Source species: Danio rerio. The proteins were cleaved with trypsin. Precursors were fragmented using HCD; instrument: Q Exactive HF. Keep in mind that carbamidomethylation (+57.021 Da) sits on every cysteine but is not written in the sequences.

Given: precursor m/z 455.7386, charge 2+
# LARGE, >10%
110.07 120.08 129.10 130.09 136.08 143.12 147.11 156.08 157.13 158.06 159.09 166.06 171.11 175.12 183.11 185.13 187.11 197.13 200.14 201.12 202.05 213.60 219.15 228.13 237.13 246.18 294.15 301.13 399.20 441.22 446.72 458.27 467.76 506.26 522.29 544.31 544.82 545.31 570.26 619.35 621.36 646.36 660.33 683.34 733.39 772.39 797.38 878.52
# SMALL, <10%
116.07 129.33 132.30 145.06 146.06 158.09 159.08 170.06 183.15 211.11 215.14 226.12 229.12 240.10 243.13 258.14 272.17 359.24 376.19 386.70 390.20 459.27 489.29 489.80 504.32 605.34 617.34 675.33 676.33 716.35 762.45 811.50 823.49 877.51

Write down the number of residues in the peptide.
It contains 7 residues.

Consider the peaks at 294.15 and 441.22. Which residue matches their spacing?
The peaks are 147.07 apart, matching phenylalanine (F) with residue mass 147.07.

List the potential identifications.
INIEFM[+15.9949]K [firm]

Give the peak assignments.
147.11 -> y1; 294.15 -> y2; 441.22 -> y3; 570.26 -> y4; 683.34 -> y5; 797.38 -> y6; 399.20 -> y6++; 228.13 -> b2; 617.34 -> b5; 129.10 -> y1-H2O; 130.09 -> y1-NH3; 619.35 -> y5-CH4SO; 733.39 -> y6-CH4SO; 390.20 -> y6-H2O++; 211.11 -> b2-NH3; 200.14 -> a2; 120.08 -> immonium F

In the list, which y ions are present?
y1, y2, y3, y4, y5 and y6.

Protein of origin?
Tripeptidyl-peptidase 1 (tpp1, F8W2M8), residues 334 to 340.

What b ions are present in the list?
b2 and b5.

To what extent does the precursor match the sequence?
Theoretical m/z 455.7388; mass error -0.4 ppm.